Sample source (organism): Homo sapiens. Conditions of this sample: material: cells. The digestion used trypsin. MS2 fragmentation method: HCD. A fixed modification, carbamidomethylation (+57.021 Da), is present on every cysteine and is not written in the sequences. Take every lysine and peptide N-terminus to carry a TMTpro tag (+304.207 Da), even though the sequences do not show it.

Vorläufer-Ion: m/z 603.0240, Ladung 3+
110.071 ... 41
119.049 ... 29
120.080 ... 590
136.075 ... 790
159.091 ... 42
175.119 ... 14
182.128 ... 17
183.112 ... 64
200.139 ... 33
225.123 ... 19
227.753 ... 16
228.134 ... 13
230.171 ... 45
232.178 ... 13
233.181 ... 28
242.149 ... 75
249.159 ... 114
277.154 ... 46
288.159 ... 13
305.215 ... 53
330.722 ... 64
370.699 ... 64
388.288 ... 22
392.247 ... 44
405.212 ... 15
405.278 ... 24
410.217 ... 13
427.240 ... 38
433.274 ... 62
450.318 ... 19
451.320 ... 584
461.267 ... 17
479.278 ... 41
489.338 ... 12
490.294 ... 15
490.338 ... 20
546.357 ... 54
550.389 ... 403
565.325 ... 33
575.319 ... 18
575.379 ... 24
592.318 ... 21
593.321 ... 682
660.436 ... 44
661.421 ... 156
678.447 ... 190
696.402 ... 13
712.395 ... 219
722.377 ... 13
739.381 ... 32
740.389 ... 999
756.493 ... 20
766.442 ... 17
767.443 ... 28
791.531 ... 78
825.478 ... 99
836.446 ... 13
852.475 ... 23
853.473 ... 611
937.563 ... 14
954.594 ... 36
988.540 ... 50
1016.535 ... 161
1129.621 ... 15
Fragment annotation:
| m/z | ion |
|---|---|
| 451.320 | y(1) |
| 550.389 | y(2) |
| 678.447 | y(3) |
| 791.531 | y(4) |
| 954.594 | y(5) |
| 392.247 | b(1) |
| 479.278 | b(2) |
| 593.321 | b(3) |
| 740.389 | b(4) |
| 853.473 | b(5) |
| 1016.535 | b(6) |
| 1129.621 | b(7) |
| 660.436 | y(3)-18 |
| 661.421 | y(3)-17 |
| 937.563 | y(5)-17 |
| 461.267 | b(2)-18 |
| 722.377 | b(4)-18 |
| 836.446 | b(5)-17 |
| 565.325 | a(3) |
| 712.395 | a(4) |
| 825.478 | a(5) |
| 988.540 | a(6) |
| 200.139 | int QV-28 |
| 228.134 | int QV |
| 242.149 | int LQ |
| 249.159 | int LY-28 |
| 277.154 | int LY |
| 405.212 | int YLQ |
| 120.080 | immonium F |
| 136.075 | immonium Y |
| 305.215 | whole tag |
Top candidate: SSNFLYLQVK (firm)
PTMs: only the fixed ones
Chemical formula: C72[13C]14H137N15[15N]4O22
Share of listed intensity explained: 87%
Bond coverage: 9 of 9
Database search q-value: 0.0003
Species: Homo sapiens
Precursor neutral mass: 1806.050 Da